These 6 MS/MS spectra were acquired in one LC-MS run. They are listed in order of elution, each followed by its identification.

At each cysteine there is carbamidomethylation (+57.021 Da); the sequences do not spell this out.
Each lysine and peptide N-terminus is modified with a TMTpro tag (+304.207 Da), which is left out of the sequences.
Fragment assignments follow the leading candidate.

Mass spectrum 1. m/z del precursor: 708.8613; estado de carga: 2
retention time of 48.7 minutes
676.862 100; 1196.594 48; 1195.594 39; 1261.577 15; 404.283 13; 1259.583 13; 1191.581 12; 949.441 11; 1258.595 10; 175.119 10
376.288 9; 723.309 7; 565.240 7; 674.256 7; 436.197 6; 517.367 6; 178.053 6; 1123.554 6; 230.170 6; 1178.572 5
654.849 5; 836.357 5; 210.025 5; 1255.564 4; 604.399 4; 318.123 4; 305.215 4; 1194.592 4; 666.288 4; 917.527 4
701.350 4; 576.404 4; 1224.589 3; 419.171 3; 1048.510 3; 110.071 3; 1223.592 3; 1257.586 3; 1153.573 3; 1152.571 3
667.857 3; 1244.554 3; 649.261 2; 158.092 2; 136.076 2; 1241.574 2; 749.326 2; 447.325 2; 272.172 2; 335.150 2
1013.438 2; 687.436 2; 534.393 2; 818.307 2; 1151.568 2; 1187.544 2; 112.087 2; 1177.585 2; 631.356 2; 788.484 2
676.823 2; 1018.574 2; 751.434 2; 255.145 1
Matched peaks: 175.119 is y1+ +R, 335.150 is y2+ +C, 436.197 is y3+ +T, 565.240 is y4+ +E, 666.288 is y5+ +T, 1013.438 is y8+ +LSM(+15.99), 404.283 is b1+ +V, 517.367 is b2+ +L, 604.399 is b3+ +S, 751.434 is b4+ +M(+15.99), 158.092 is y1-NH3+, 318.123 is y2-NH3+, 419.171 is y3-NH3+, 649.261 is y5-NH3+, 749.326 is y6-CH4SO+, 836.357 is y7-CH4SO+, 949.441 is y8-CH4SO+, 687.436 is b4-CH4SO+, 788.484 is b5-CH4SO+, 917.527 is b6-CH4SO+, 1018.574 is b7-CH4SO+, 1224.589 is b8-H2O+, 376.288 is a1+, 576.404 is a3+, 676.862 is precursor-CH4SO++, 112.087 is Imm-R-NH3, 305.215 is cleaved tag
Best candidate: VLSM(+15.99)TETCR [near certain]

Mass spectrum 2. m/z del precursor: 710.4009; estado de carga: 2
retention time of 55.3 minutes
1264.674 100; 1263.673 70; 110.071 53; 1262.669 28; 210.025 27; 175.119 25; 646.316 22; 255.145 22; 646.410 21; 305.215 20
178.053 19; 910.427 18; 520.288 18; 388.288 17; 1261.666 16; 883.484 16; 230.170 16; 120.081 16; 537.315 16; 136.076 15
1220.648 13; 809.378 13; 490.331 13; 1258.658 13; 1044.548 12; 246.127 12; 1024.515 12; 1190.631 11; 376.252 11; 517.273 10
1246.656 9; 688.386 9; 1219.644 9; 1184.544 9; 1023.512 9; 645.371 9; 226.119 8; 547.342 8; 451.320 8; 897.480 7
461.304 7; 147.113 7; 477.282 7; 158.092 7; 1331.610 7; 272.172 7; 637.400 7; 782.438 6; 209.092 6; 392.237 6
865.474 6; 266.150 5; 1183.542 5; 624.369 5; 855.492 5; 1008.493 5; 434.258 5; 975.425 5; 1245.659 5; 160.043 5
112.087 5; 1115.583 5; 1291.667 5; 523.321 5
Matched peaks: 175.119 is y1+ +R, 272.172 is y2+ +P, 537.315 is y5+ +PPA, 897.480 is y9+, 1044.548 is y10+ +F, 376.252 is b1+ +A, 523.321 is b2+ +F, 624.369 is b3+ +T, 782.438 is b5+ +TG, 883.484 is b6+ +T, 158.092 is y1-NH3+, 255.145 is y2-NH3+, 520.288 is y5-NH3+, 865.474 is b6-H2O+, 855.492 is a6+, 266.150 is internal-PPA, 112.087 is Imm-R-NH3, 120.081 is Imm-F, 305.215 is cleaved tag
Best candidate: AFTTGTPPAPR [near certain]

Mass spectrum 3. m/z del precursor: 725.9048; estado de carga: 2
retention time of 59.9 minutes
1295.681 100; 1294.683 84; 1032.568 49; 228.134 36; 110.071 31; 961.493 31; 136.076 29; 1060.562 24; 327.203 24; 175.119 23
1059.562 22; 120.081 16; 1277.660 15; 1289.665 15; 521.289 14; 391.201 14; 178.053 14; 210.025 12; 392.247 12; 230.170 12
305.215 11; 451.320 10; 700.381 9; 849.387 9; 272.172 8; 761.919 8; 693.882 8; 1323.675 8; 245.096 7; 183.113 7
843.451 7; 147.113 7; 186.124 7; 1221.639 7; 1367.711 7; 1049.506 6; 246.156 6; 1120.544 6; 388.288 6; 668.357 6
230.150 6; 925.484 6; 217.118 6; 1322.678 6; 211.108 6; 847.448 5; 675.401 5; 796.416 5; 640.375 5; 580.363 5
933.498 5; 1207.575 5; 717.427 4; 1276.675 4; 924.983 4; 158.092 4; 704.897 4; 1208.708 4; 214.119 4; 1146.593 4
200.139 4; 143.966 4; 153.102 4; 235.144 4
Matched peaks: 175.119 is y1+ +R, 1059.562 is y9+, 392.247 is b1+ +S, 675.401 is b4+ +PSV, 158.092 is y1-NH3+, 305.215 is cleaved tag, 1060.562 is y9+ iso1
Best candidate: SPSVNCTLLR [very likely]

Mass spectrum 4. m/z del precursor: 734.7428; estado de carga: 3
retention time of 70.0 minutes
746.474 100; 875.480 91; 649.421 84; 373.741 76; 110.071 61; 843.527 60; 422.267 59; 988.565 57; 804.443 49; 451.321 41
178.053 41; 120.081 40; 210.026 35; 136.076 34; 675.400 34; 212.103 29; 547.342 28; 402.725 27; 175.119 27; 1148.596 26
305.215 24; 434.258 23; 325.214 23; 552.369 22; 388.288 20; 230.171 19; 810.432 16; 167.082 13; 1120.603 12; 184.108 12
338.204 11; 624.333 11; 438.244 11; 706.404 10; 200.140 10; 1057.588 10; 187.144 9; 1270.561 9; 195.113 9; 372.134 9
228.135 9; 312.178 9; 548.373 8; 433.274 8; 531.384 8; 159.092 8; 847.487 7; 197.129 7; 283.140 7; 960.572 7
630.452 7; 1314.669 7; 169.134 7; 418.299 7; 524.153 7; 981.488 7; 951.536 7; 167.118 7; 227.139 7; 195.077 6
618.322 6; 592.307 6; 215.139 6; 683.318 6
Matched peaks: 451.321 is y1+ +K, 552.369 is y2+ +T, 649.421 is y3+ +P, 325.214 is y3++, 746.474 is y4+ +P, 373.741 is y4++, 843.527 is y5+ +P, 422.267 is y5++, 434.258 is b1+ +E, 547.342 is b2+ +L, 675.400 is b3+ +Q, 804.443 is b4+ +E, 875.480 is b5+ +A, 988.565 is b6+ +L, 1148.596 is b7+ +C, 847.487 is a5+, 960.572 is a6+, 1120.603 is a7+, 167.118 is internal-PP-CO, 184.108 is internal-PN-CO, 195.113 is internal-PP, 212.103 is internal-PN, 372.134 is internal-CPN, 305.215 is cleaved tag
Best candidate: ELQEALCPNPPPTK [near certain]

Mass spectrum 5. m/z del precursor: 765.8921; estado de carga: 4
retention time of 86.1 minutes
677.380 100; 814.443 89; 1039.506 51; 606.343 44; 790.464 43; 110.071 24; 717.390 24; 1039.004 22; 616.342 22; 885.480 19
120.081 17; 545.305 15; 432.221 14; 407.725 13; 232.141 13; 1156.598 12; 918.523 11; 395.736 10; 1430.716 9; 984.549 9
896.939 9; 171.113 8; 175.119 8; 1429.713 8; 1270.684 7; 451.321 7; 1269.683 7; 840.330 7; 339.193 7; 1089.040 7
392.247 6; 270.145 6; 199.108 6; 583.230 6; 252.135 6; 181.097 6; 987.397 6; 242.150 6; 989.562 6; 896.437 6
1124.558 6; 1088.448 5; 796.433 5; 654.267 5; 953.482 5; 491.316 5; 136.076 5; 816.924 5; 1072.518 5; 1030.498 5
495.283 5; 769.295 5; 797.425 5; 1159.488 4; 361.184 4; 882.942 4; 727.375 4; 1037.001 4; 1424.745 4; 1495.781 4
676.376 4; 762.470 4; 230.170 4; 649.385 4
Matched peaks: 175.119 is y1+ +R, 232.141 is y2+ +G, 361.184 is y3+ +E, 181.097 is y3++, 432.221 is y4+ +A, 545.305 is y5+ +L, 616.342 is y6+ +A, 717.390 is y7+ +T, 814.443 is y8+ +P, 407.725 is y8++, 885.480 is y9+ +A, 984.549 is y10+ +V, 1156.598 is y12+ +GD, 1269.683 is y13+ +L, 1429.713 is y14+ +C, 392.247 is b1+ +S, 491.316 is b2+ +V, 606.343 is b3+ +D, 677.380 is b4+ +A, 790.464 is b5+ +L, 918.523 is b6+ +Q, 989.562 is b7+ +A, 896.437 is b14++, 1039.004 is b17++ +LGD, 796.433 is y8-H2O+, 1030.498 is b17-NH3++, 649.385 is a4+, 762.470 is a5+, 171.113 is internal-LG, 199.108 is internal-PT, 242.150 is internal-LQ, 252.135 is internal-APT-H2O, 270.145 is internal-APT, 110.071 is Imm-H, 120.081 is Imm-F, 896.939 is b14++ iso1, 1039.506 is b17++ iso1, 1270.684 is y13+ iso1, 1430.716 is y14+ iso1
Best candidate: SVDALQATFADAHCLGDVAPTALAEGR [near certain]

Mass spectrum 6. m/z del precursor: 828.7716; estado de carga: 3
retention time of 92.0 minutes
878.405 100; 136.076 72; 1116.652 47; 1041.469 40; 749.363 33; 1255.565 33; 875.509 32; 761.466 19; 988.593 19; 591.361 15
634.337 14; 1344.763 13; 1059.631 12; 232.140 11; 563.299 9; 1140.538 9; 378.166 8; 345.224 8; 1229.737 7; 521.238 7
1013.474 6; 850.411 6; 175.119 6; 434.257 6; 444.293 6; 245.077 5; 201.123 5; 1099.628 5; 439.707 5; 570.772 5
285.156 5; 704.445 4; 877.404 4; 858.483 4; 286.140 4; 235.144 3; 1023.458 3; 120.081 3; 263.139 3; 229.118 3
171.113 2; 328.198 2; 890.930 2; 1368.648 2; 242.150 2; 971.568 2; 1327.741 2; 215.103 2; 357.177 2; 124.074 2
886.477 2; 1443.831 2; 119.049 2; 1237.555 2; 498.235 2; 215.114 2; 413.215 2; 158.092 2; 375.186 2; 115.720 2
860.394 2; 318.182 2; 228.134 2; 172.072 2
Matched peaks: 175.119 is y1+ +R, 232.140 is y2+ +G, 345.224 is y3+ +L, 444.293 is y4+ +V, 591.361 is y5+ +F, 704.445 is y6+ +I, 761.466 is y7+ +G, 875.509 is y8+ +N, 988.593 is y9+ +L, 1059.631 is y10+ +A, 1116.652 is y11+ +G, 1229.737 is y12+ +I, 1344.763 is y13+ +D, 1443.831 is y14+ +V, 434.257 is b1+ +E, 563.299 is b2+ +E, 634.337 is b3+ +A, 749.363 is b4+ +D, 878.405 is b5+ +E, 1041.469 is b6+ +Y, 1140.538 is b7+ +V, 1255.565 is b8+ +D, 1368.648 is b9+ +I, 158.092 is y1-NH3+, 215.114 is y2-NH3+, 328.198 is y3-NH3+, 858.483 is y8-NH3+, 971.568 is y9-NH3+, 1099.628 is y11-NH3+, 1327.741 is y13-NH3+, 860.394 is b5-H2O+, 1023.458 is b6-H2O+, 1237.555 is b8-H2O+, 850.411 is a5+, 1013.474 is a6+, 171.113 is internal-IG, 172.072 is internal-NG, 201.123 is internal-DI-CO, 215.103 is internal-VD, 228.134 is internal-LN, 229.118 is internal-DI, 235.144 is internal-YV-CO, 242.150 is internal-IGA, 245.077 is internal-DE, 263.139 is internal-YV, 285.156 is internal-LNG, 286.140 is internal-DIG, 318.182 is internal-GIF, 357.177 is internal-DIGA, 378.166 is internal-YVD, 120.081 is Imm-F, 136.076 is Imm-Y
Best candidate: EEADEYVDIGALNGIFVLGR [near certain]

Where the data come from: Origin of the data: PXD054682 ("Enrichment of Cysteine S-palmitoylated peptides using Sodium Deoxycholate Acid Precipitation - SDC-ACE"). The study covers Acyrthosiphon pisum and Mus musculus. Recorded for this sample: material: tissue membrane protein fraction (pooled TMT mix of six tissues); tmt channels: kidney, heart, brain, liver, brown adipose tissue, white adipose tissue (2 replicates each), tissue mixture; extract: SDC-ACE enriched de-palmitoylated peptides; method: TMTpro labelling, high pH RP fractionation, Orbitrap Exploris 480, HCD; fraction: high pH fraction 04. Protein cleavage by trypsin. Fragmentation | HCD.